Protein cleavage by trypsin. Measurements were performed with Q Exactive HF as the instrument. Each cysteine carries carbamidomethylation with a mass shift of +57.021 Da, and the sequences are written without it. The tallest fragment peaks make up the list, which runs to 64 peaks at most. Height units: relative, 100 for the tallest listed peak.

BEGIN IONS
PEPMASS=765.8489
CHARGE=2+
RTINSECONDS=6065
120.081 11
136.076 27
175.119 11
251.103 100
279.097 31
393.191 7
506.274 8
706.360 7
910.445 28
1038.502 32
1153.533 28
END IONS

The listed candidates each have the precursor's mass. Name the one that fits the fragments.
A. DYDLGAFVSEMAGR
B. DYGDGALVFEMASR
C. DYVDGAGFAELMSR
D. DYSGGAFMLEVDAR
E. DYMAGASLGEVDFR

Option C: DYVDGAGFAELMSR. b and y ion matches: 2 for A, 2 for B, 8 for C, 2 for D and 2 for E.

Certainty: 99%
Marked peaks:
mz,ion
175.119,y1
393.191,y3
506.274,y4
706.360,y6
910.445,y8
1038.502,y10
1153.533,y11
279.097,b2
251.103,a2
120.081,immonium F
136.076,immonium Y